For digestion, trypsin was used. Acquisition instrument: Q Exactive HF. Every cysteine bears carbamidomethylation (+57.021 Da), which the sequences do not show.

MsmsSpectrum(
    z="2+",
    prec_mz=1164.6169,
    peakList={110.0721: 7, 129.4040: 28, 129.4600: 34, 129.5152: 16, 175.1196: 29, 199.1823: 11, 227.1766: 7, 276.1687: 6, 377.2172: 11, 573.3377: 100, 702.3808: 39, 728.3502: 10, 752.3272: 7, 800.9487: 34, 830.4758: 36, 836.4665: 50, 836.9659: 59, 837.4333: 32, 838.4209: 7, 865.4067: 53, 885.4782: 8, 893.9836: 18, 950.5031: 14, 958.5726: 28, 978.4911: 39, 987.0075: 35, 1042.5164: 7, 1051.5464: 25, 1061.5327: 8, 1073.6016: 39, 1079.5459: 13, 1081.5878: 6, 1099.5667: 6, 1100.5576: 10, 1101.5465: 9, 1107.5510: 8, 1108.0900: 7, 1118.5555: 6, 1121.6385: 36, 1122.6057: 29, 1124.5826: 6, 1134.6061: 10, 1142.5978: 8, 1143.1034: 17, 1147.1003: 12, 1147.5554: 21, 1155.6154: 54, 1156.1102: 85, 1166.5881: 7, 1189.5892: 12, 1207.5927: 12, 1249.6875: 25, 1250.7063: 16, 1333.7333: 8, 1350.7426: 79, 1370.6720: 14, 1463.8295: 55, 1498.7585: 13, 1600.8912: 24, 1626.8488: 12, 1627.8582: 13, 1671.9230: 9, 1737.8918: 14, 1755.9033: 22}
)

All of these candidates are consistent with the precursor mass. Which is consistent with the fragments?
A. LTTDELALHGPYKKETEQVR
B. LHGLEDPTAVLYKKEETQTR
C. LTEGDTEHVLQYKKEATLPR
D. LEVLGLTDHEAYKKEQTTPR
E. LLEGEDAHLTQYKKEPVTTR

E

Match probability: 0.99
Identified fragments: 110.0721 -> immonium H, 175.1196 -> y1, 199.1823 -> a2, 227.1766 -> b2, 276.1687 -> y2, 377.2172 -> y3, 573.3377 -> y5, 702.3808 -> y6, 728.3502 -> b7, 800.9487 -> y13 2+, 830.4758 -> y7, 836.4665 -> y14 2+, 836.9659 -> y14 2+ iso1, 865.4067 -> b8, 885.4782 -> y15-NH3 2+, 893.9836 -> y15 2+, 950.5031 -> a9, 958.5726 -> y8, 978.4911 -> b9, 987.0075 -> y17 2+, 1042.5164 -> y18-H2O 2+, 1051.5464 -> y18 2+, 1061.5327 -> b10-H2O, 1079.5459 -> b10, 1099.5667 -> y19-NH3 2+, 1108.0900 -> y19 2+, 1121.6385 -> y9, 1155.6154 -> prec-H2O 2+, 1156.1102 -> prec-NH3 2+, 1189.5892 -> b11-H2O, 1207.5927 -> b11, 1249.6875 -> y10, 1333.7333 -> y11-NH3, 1350.7426 -> y11, 1370.6720 -> b12, 1463.8295 -> y12, 1498.7585 -> b13, 1600.8912 -> y13, 1626.8488 -> b14, 1627.8582 -> b14 iso1, 1671.9230 -> y14, 1737.8918 -> b15-H2O, 1755.9033 -> b15